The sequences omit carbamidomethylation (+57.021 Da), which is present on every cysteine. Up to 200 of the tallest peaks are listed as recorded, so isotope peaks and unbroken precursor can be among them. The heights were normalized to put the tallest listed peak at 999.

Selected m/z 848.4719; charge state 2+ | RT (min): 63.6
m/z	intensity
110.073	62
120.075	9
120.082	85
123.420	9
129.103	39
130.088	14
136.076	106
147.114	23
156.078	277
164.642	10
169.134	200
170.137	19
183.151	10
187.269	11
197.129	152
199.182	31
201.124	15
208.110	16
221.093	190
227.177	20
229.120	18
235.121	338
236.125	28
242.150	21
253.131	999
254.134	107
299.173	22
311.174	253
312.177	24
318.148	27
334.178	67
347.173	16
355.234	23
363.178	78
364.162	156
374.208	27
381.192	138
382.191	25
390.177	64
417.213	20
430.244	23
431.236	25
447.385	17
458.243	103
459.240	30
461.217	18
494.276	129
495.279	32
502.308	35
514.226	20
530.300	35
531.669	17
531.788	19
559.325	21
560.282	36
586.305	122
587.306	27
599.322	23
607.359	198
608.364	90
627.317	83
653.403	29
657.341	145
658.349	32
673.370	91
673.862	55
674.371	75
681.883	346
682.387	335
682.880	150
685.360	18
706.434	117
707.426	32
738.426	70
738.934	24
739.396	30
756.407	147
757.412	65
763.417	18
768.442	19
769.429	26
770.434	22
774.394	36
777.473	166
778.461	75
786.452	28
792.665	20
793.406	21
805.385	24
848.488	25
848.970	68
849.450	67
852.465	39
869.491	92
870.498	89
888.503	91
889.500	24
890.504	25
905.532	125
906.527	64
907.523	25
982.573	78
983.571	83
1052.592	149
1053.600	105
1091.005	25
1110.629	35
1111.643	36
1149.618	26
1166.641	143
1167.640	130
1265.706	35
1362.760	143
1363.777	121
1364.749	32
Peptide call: YGLPVNFQAVLLQPH (prob. 0.99)
Formula: C81H122N20O20
Monoisotopic mass: 1694.9144 Da
Mass error: +8.7 ppm
Intensity explained: 75%
Bonds covered: 13 of 14
Protein match: V-type proton ATPase subunit C 2 (ATP6V1C2, Q8NEY4)
Protein positions: 355-369
Organism: Homo sapiens
Observed mass: 1694.929 Da
Assigned peaks: 110.073 is immonium H | 120.082 is immonium F | 136.076 is immonium Y | 156.078 is y1 | 169.134 is internal-PV-CO | 170.137 is internal-PV-CO 13C | 197.129 is internal-PV | 199.182 is internal-LL-CO | 221.093 is b2 | 227.177 is internal-LL | 235.121 is y2-H2O | 236.125 is y2-H2O 13C | 242.150 is internal-LQ | 253.131 is y2 | 254.134 is y2 13C | 299.173 is internal-QAV | 311.174 is internal-PVN | 312.177 is internal-PVN 13C | 334.178 is b3 | 347.173 is internal-FQA | 355.234 is internal-LLQ | 363.178 is y3-H2O | 364.162 is y3-NH3 | 381.192 is y3 | 390.177 is internal-NFQ | 458.243 is internal-PVNF | 461.217 is internal-NFQA | 494.276 is y4 | 495.279 is y4 13C | 502.308 is a5 | 530.300 is b5 | 586.305 is internal-PVNFQ | 587.306 is internal-PVNFQ 13C | 607.359 is y5 | 608.364 is y5 13C | 627.317 is b6-NH3 | 657.341 is internal-PVNFQA | 658.349 is internal-PVNFQA 13C | 673.370 is y12-NH3^2 | 681.883 is y12^2 | 682.387 is y12^2 13C | 706.434 is y6 | 738.426 is y13^2 | 738.934 is y13^2 13C | 774.394 is b7-NH3 | 777.473 is y7 | 888.503 is y8-NH3 | 889.500 is y8-NH3 13C | 890.504 is y8-NH3 13C2 | 905.532 is y8 | 1052.592 is y9 | 1053.600 is y9 13C | 1149.618 is y10-NH3 | 1166.641 is y10 | 1167.640 is y10 13C | 1265.706 is y11 | 1362.760 is y12

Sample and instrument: Derived from Homo sapiens. The technique used to fragment the peptides was HCD.